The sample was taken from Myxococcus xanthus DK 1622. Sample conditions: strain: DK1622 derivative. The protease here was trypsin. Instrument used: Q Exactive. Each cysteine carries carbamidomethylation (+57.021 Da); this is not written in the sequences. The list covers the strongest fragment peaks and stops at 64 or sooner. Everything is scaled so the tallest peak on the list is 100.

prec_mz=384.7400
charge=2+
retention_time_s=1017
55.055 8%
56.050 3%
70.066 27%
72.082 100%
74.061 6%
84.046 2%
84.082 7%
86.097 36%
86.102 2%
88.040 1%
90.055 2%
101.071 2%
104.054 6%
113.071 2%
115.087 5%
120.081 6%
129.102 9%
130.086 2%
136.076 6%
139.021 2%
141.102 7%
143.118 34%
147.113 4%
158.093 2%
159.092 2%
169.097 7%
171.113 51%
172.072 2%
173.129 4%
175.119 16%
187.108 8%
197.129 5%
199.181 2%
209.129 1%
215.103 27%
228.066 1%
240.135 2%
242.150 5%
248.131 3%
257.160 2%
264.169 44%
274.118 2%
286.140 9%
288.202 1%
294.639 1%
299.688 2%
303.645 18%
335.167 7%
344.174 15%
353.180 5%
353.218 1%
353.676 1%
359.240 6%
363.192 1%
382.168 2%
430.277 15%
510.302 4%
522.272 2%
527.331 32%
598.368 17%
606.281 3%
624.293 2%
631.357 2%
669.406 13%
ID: VAAPAALR
Chance of being right: 99%
Calculated monoisotopic mass: 767.4654 Da
Share of listed intensity explained: 68%
Backbone bonds with an ion: 7 of 7
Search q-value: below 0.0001
Measured neutral mass: 767.465 Da
Order not shown by the fragments: none
Labelled peaks: 175.12 y1, 288.20 y2, 359.24 y3, 430.28 y4, 527.33 y5, 264.17 y5²⁺, 598.37 y6, 299.69 y6²⁺, 669.41 y7, 171.11 b2, 242.15 b3, 158.09 y1-NH3, 510.30 y5-NH3, 143.12 a2, 141.10 int. AP-CO, 169.10 int. AP, 240.14 int. AAP, 353.22 int. PAAL, 70.07 P immonium, 72.08 V immonium, 86.10 L/I immonium